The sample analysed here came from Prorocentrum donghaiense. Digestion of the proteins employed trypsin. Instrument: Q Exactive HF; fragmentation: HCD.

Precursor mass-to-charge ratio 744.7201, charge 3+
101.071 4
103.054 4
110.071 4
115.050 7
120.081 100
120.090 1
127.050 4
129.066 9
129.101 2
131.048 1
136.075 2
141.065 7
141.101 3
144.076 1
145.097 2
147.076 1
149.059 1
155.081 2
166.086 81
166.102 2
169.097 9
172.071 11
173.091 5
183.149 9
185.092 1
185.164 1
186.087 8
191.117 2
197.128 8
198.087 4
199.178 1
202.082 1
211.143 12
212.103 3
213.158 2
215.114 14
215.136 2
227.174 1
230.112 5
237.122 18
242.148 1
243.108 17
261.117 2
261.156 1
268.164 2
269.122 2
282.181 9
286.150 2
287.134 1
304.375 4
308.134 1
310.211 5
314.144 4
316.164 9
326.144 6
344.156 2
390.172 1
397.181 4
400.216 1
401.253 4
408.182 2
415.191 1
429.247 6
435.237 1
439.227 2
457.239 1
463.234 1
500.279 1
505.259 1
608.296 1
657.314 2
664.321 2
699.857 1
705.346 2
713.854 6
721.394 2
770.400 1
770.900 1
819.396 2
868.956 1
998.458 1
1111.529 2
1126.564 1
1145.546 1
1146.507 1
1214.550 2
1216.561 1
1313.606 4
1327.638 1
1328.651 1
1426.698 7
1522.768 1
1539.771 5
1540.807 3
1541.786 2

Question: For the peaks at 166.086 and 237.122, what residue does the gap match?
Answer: It works out to 71.036, which fits alanine (A) (residue mass 71.037).

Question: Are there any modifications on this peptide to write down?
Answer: None to report.

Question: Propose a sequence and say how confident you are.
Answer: LPAFFENLGHSNVILTAGGGAF (99%)

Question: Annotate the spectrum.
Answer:
101.071  AG-CO internal
110.071  Imm-H
115.050  GG internal
120.081  Imm-F
129.066  AG internal
141.101  PA-CO internal
145.097  TA-CO internal
155.081  TA-H2O internal
166.086  y_1
169.097  PA internal
172.071  GGG internal
173.091  TA internal
183.149  a_2
185.164  VI-CO internal
186.087  AGG internal
197.128  LT-H2O internal
199.178  IL-CO internal
202.082  SN internal
211.143  b_2
212.103  TAG-H2O internal
213.158  VI internal
215.136  LT internal
227.174  IL internal
230.112  TAG internal
237.122  y_2
243.108  AGGG internal
282.181  b_3
287.134  TAGG internal
316.164  PAF internal
401.253  a_4
408.182  y_5
429.247  b_4
463.234  PAFF internal
664.321  b_12^2
705.346  b_13-NH3^2
713.854  b_13^2
770.400  b_14^2
770.900  b_14^2+i
819.396  b_7
868.956  b_16-NH3^2
1126.564  b_10
1327.638  b_12
1328.651  b_12+i
1426.698  b_13
1522.768  b_14-NH3
1539.771  b_14

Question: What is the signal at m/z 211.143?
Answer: m/z 211.143 is b_2: the first 2 residues (LP), charge 1+.